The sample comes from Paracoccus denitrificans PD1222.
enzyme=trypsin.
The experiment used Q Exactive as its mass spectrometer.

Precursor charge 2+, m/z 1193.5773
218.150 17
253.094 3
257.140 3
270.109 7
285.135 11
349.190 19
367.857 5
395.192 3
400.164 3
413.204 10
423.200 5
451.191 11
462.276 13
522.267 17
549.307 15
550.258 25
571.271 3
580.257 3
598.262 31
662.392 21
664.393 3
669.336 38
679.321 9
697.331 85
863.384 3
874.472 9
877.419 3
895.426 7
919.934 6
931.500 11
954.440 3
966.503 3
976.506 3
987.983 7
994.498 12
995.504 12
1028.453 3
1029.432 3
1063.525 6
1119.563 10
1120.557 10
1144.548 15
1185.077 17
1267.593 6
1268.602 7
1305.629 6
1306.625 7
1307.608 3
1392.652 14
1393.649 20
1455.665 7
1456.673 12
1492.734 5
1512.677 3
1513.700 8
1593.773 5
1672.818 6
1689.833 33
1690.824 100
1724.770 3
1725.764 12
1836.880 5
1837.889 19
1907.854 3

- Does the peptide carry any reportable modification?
  No, none.

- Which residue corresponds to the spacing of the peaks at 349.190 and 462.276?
  The gap equals 113.086 and corresponds to leucine or isoleucine (L/I), which has a residue mass of 113.084.

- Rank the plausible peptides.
  VPTDHFPTVSGEGMGPDLSLMAK (confidence 0.99)

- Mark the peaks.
  218.150 y2, 349.190 y3, 462.276 y4, 549.307 y5, 662.392 y6, 874.472 y8, 931.500 y9, 1119.563 y11, 1305.629 y13, 1392.652 y14, 1689.833 y17, 1836.880 y18, 413.204 b4, 550.258 b5, 697.331 b6, 895.426 b8, 994.498 b9, 1267.593 b12, 1455.665 b14, 1512.677 b15, 1724.770 b17, 1672.818 y17-NH3, 395.192 b4-H2O, 679.321 b6-H2O, 877.419 b8-H2O, 976.506 b9-H2O, 1063.525 b10-H2O, 1120.557 b11-H2O, 1306.625 b13-H2O, 522.267 a5, 669.336 a6, 966.503 a9, 1185.077 p-NH3++, 253.094 int. DH, 257.140 int. HF-CO, 270.109 int. GPD, 285.135 int. HF, 400.164 int. DHF, 451.191 int. PTDH, 571.271 int. PTVSGE, 598.262 int. PTDHF, 995.504 b9 isotope, 1268.602 b12 isotope, 1393.649 y14 isotope, 1456.673 b14 isotope

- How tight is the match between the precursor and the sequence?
  The computed m/z is 1193.5745; the error is therefore +2.3 ppm.

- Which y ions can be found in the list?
  y2, y3, y4, y5, y6, y8, y9, y11, y13, y14, y17 and y18.

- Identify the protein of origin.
  Cytochrome c1 (petC, P13627), residues 293 to 315.

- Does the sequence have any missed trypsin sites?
  None present.